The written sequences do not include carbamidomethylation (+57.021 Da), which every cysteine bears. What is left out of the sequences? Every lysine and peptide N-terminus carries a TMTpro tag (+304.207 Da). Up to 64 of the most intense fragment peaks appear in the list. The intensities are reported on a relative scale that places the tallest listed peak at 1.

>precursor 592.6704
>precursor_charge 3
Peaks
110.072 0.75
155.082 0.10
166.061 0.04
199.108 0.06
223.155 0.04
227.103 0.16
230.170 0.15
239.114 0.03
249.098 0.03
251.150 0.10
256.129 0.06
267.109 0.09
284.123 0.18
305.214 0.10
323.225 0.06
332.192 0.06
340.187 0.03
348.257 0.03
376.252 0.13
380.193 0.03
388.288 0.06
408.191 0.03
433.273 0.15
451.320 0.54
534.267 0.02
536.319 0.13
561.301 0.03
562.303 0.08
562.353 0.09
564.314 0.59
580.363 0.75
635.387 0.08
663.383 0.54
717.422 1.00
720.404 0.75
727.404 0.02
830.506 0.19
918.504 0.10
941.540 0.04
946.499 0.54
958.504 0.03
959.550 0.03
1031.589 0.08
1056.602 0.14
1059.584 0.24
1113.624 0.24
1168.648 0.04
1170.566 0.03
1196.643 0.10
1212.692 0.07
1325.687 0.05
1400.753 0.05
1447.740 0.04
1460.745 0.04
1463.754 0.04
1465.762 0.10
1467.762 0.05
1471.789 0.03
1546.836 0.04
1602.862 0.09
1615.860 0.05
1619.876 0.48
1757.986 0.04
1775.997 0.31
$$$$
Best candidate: AGMVGPELHEK
Match probability: 0.99
Next best: none in contention
Modifications: only the fixed ones
Elemental formula: C66[13C]14H132N16[15N]4O22S
Precursor error: -0.2 ppm
Share of listed intensity explained: 84%
Bonds covered: 10 of 10
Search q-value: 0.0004
From protein: Plectin isoform X1 (LOC103048428, A0A9F3QTW4)
Residues: 3094-3104
Protein's organism: Python bivittatus
Neutral mass: 1774.989 Da
Order taken from the database: none
Fragment matches:
717.422	y3+
580.363	y2+
110.072	immonium H
720.404	b5+
564.314	b3+
663.383	b4+
946.499	b7+
451.320	y1+
1775.997	parent+
1113.624	y7+
1059.584	b8+
830.506	y4+
284.123	int GPE
227.103	int PE
433.273	b2+
1056.602	y6+
376.252	b1+
536.319	a3+
251.150	int LH
305.214	cleaved tag
1196.643	b9+
155.082	int GP
918.504	a7+
562.353	y2-H2O+
267.109	int HE
1031.589	a8+
635.387	a4+
1212.692	y8+
199.108	int PE-CO
1325.687	b10+
1400.753	y10+
223.155	int LH-CO
1168.648	a9+
941.540	y5-H2O+
239.114	int HE-CO
348.257	a1+
380.193	int ELH
249.098	int HE-H2O
340.187	int PEL
959.550	y5+

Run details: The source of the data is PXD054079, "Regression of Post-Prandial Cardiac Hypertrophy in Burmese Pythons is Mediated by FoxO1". The sample analysed here came from Python bivittatus. Experimental condition: material: heart ventricle tissue; mixed: pooled feeding timepoints (TMT multiplex). Proteolysis was carried out with trypsin. Spectra from Q Exactive HF-X. Fragment m/z values are singly charged equivalents where a charge could be assigned, and as recorded otherwise.